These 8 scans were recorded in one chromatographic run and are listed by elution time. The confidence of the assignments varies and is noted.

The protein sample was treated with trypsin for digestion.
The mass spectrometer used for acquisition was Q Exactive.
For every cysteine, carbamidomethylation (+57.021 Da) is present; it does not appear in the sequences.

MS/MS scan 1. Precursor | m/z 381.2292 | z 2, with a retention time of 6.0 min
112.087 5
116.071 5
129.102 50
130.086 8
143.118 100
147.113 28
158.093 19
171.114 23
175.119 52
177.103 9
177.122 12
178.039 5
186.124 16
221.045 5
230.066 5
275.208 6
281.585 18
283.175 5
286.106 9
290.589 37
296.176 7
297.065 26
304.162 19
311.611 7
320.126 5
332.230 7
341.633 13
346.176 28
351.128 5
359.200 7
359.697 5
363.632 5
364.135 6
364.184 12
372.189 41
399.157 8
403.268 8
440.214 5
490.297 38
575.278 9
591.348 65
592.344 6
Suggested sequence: GLTSAGKK (confidence 95%)
Mods: none | Order taken from the database: G1-L2
Fragment matches: 129.102 y1-H2O, 130.086 y1-NH3, 143.118 a2, 147.113 y1, 171.114 b2, 275.208 y2, 296.176 y6++, 332.230 y3, 403.268 y4, 490.297 y5, 591.348 y6

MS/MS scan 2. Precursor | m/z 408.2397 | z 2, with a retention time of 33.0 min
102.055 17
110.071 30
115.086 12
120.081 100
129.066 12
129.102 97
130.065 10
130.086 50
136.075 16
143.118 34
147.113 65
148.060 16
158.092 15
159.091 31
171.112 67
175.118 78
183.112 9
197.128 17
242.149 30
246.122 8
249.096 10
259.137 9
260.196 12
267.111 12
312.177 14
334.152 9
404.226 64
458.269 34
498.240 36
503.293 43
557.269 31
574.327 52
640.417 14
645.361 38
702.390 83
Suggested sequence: LGAAVGATR (confidence 95%)
Mods: none | Order taken from the database: G6-T8
Fragment matches: 129.066 internal GA, 143.118 a2, 158.092 y1-NH3, 171.112 b2, 175.118 y1, 242.149 b3, 259.137 y2-NH3, 404.226 y4, 503.293 y5, 574.327 y6, 645.361 y7, 702.390 y8

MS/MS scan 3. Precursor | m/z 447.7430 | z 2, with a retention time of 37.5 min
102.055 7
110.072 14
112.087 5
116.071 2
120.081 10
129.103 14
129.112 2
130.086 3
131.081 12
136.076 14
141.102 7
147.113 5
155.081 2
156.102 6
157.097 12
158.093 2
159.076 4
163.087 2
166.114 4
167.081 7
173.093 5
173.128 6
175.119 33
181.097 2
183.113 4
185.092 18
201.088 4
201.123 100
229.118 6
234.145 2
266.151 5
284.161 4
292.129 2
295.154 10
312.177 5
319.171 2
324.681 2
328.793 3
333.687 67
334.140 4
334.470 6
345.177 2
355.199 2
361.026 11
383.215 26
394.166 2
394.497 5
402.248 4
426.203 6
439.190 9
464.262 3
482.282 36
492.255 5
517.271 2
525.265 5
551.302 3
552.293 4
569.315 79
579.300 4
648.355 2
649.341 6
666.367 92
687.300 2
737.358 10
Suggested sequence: DIPSVAHR (confidence 98%)
Mods: none | Order taken from the database: D1-I2
Fragment matches: 110.072 imm H, 112.087 imm R-NH3, 129.112 imm R, 157.097 internal PS-CO, 158.093 y1-NH3, 167.081 internal PS-H2O, 175.119 y1, 185.092 internal PS, 201.123 a2, 229.118 b2, 266.151 internal PSV-H2O, 284.161 internal PSV, 295.154 y2-NH3, 312.177 y2, 324.681 y6-H2O++, 333.687 y6++, 355.199 internal PSVA, 383.215 y3, 482.282 y4, 492.255 internal PSVAH, 551.302 y5-H2O, 552.293 y5-NH3, 569.315 y5, 648.355 y6-H2O, 649.341 y6-NH3, 666.367 y6

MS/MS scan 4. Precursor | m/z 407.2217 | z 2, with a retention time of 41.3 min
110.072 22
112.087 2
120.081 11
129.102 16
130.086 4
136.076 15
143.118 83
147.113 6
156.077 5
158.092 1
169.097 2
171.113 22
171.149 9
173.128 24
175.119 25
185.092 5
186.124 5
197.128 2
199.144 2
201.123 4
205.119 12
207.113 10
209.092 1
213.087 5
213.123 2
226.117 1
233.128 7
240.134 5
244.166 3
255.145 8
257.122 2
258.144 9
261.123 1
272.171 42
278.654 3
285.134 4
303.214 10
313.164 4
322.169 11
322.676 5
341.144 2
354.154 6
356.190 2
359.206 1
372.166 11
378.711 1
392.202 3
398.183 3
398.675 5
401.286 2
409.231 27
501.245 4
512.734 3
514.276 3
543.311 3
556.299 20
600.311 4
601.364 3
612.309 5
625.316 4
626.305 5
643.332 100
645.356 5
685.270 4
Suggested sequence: GLSFHPR (confidence 95%)
Mods: none | Order taken from the database: none
Fragment matches: 110.072 imm H, 112.087 imm R-NH3, 120.081 imm F, 143.118 a2, 158.092 y1-NH3, 171.113 b2, 173.128 internal LS-CO, 175.119 y1, 201.123 internal LS, 240.134 b3-H2O, 255.145 y2-NH3, 258.144 b3, 272.171 y2, 278.654 y4++, 285.134 internal FH, 313.164 y5-H2O++, 322.169 y5++, 354.154 internal SFH-H2O, 372.166 internal SFH, 378.711 y6++, 392.202 y3-NH3, 409.231 y3, 556.299 y4, 625.316 y5-H2O, 626.305 y5-NH3, 643.332 y5

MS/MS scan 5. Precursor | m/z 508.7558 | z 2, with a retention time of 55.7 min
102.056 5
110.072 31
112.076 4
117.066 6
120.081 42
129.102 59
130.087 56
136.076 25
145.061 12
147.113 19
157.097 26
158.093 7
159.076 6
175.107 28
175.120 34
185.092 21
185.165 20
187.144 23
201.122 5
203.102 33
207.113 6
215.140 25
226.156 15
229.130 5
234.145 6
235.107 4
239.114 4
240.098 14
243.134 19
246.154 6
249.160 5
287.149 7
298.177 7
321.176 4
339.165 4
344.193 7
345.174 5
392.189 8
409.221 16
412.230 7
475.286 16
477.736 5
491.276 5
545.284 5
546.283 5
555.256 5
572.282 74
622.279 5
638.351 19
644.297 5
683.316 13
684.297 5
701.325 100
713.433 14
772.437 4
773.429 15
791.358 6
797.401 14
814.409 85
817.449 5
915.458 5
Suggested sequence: no confident match

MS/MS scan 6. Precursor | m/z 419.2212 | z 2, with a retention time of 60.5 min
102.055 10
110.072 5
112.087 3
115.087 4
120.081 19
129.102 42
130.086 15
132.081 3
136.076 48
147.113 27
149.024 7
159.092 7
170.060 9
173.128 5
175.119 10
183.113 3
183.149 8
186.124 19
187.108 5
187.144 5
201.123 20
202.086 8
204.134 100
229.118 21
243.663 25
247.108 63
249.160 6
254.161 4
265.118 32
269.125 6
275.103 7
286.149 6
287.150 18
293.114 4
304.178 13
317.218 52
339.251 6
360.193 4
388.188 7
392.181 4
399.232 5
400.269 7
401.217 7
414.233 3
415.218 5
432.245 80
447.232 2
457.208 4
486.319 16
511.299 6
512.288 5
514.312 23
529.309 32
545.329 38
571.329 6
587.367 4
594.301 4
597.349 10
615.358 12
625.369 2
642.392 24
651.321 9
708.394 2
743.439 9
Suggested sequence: EYIDIGK (confidence 98%)
Mods: none | Order taken from the database: none
Fragment matches: 102.055 a1, 129.102 y1-H2O, 130.086 y1-NH3, 136.076 imm Y, 147.113 y1, 186.124 y2-H2O, 187.108 y2-NH3, 201.123 internal ID-CO, 204.134 y2, 229.118 internal ID, 265.118 a2, 275.103 b2-H2O, 293.114 b2, 317.218 y3, 388.188 b3-H2O, 392.181 internal YID, 414.233 y4-H2O, 415.218 y4-NH3, 432.245 y4, 545.329 y5, 708.394 y6
Probably co-isolated: FRPITLERPK (3+), giving 304.178 b2, 400.269 y3, 514.312 b4, 529.309 y4, 615.358 b5, 642.392 y5, 743.439 y6

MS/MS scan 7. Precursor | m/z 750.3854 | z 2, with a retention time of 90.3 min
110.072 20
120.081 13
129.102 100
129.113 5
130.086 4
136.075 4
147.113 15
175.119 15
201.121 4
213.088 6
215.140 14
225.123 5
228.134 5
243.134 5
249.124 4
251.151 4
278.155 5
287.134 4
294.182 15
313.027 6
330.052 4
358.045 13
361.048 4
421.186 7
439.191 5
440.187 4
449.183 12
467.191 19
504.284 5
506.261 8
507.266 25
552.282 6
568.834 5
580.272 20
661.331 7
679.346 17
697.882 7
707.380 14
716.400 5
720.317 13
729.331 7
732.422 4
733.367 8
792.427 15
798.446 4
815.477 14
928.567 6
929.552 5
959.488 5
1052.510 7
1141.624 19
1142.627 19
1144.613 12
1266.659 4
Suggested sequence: unidentified

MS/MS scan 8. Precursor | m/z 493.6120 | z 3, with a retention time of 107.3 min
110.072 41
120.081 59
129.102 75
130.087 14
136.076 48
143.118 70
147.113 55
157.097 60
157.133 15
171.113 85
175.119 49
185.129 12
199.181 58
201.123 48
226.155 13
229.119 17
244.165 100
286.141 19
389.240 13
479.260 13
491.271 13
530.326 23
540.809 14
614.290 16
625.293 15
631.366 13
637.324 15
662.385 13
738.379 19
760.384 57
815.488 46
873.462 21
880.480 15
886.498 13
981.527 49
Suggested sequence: LGVEVTSAHDLLPK (confidence 90%)
Mods: none | Order taken from the database: L1-G2, V3-E4, S7-L12
Fragment matches: 110.072 imm H, 129.102 y1-H2O, 130.087 y1-NH3, 143.118 a2, 147.113 y1, 171.113 b2, 226.155 y2-H2O, 244.165 y2, 286.141 internal GVE, 479.260 internal HDLL, 491.271 y9++, 540.809 y10++, 880.480 y8, 981.527 y9